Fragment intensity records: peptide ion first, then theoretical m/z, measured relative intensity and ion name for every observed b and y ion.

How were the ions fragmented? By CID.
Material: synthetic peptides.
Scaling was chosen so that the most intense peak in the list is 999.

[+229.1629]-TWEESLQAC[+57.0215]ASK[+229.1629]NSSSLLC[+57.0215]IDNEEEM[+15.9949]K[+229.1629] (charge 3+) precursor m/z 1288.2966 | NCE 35
376.276 22 y1
517.297 22 b2
523.311 22 y2
646.340 130 b3
652.354 22 y3
775.382 152 b4
781.396 43 y4
862.414 130 b5
863.415 43 y12++
910.439 22 y5
925.480 130 b12++
975.498 130 b6
982.501 130 b13++
1007.469 43 y15++
1024.482 282 y6
1026.017 195 b14++
1069.533 152 b15++
1103.557 326 b7
1113.049 130 b16++
1139.509 130 y7
1169.591 217 b17++
1174.594 152 b8
1186.098 22 y16++
1226.133 500 b18++
1229.614 43 y17++
1252.593 152 y8
1306.148 217 b19++
1334.625 87 b9
1345.148 43 y19++
1362.691 152 b20++
1380.666 130 y20++
1405.662 87 b10
1412.624 261 y9
1420.204 999 b21++
1444.696 65 y21++
1477.225 43 b22++
1492.694 43 b11
1525.708 87 y10
1541.747 130 b23++
1544.754 109 y23++
1606.268 109 b24++
1609.275 87 y24++
1638.792 43 y11
1670.789 130 b25++
1673.796 43 y25++
1725.824 43 y12
1744.307 22 b26++
1766.836 43 y26++
1812.856 87 y13
1849.952 22 b12
1899.888 22 y14

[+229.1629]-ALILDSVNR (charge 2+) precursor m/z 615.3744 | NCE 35
301.207 80 b1
414.291 120 b2
475.262 999 y4
527.375 150 b3
590.289 40 y5
640.460 70 b4
703.373 80 y6
755.486 979 b5
816.457 90 y7
842.518 60 b6
929.541 110 y8
941.587 40 b7
1055.630 70 b8

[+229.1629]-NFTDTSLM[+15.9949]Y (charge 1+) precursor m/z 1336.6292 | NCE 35
491.282 80 b2
592.329 130 b3
707.356 999 b4
808.404 320 b5
895.436 480 b6
993.423 20 y8
1008.520 949 b7
1155.555 739 b8

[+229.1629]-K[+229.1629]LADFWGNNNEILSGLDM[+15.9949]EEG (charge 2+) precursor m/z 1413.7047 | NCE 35
481.160 20 y4
587.428 170 b1
596.187 30 y5
700.512 100 b2
766.292 40 y7
771.549 140 b3
809.941 70 b10++
853.324 140 y8
874.462 300 b11++
886.576 999 b4
931.004 260 b12++
966.408 140 y9
987.546 220 b13++
1031.062 110 b14++
1033.645 220 b5
1059.573 100 b15++
1079.493 50 y10
1116.115 140 b16++
1173.628 390 b17++
1208.535 20 y11
1219.724 360 b6
1247.146 90 b18++
1276.745 120 b7
1311.667 80 b19++
1322.578 20 y12
1376.189 60 b20++
1390.788 100 b8
1504.831 140 b9
1550.664 10 y14
1607.685 60 y15
1618.874 130 b10
1747.917 320 b11
1793.765 40 y16
1861.001 490 b12
1940.833 70 y17
1974.085 400 b13

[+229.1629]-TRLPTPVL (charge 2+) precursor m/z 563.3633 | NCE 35
231.170 25 y2
328.223 190 y3
331.218 25 b1
349.232 25 b4++
399.755 164 b5++
429.271 25 y4
448.282 202 b6++
487.319 89 b2
497.816 999 b7++
526.324 63 y5
600.403 51 b3
639.408 38 y6
795.509 63 y7
798.503 152 b5
895.556 13 b6
994.625 51 b7